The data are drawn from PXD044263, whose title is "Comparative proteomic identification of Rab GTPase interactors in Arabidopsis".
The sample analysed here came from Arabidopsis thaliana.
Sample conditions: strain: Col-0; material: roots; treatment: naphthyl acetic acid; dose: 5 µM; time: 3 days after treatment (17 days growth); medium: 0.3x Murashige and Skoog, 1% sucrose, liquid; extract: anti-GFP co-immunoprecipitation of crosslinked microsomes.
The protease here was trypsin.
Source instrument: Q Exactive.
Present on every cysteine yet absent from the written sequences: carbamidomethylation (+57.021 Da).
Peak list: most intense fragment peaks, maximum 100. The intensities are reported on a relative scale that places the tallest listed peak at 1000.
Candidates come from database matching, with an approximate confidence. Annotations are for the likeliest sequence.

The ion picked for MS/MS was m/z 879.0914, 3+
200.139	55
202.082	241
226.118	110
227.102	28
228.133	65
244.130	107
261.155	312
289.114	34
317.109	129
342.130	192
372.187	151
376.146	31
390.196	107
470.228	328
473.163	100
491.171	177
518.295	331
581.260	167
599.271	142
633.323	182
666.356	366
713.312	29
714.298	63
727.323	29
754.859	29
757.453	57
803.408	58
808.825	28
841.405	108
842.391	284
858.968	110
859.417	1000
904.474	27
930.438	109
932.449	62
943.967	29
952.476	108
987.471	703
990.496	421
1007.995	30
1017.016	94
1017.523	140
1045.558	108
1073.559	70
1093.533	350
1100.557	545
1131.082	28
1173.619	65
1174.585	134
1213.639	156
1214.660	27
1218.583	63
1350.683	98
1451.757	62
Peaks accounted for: [(261.155, "y2 +NK"), (390.196, "y3 +E"), (518.295, "y4 +K"), (633.323, "y5 +D"), (859.417, "y7 +PE"), (930.438, "y8 +A"), (987.471, "y9 +G"), (1100.557, "y10 +L"), (1213.639, "y11 +L"), (1350.683, "y12 +H"), (1451.757, "y13 +T"), (858.968, "y15(2+) +HK"), (289.114, "b3 +SSN"), (376.146, "b4 +S"), (491.171, "b5 +D"), (244.130, "y2-NH3"), (372.187, "y3-H2O"), (841.405, "y7-H2O"), (842.391, "y7-NH3"), (1007.995, "y18-NH3(2+)"), (473.163, "b5-H2O"), (202.082, "internal SN"), (226.118, "internal GAP"), (227.102, "internal PE"), (317.109, "internal NSD"), (342.130, "internal PED"), (470.228, "internal PEDK"), (599.271, "internal PEDKE"), (713.312, "internal PEDKEN")]
Shortlist:
1) SSNSDLEADHKTHLLGAPEDKENK | 0.99
Chemical formula: C109H175N33O43
Calculated monoisotopic mass: 2634.2522 Da
Precursor mass error: +0.1 ppm
Intensity explained: 69%
Bonds covered: 15 of 23
Order taken from the database: S1-N3, L6-D9, H10-K11, P18-E19, N23-K24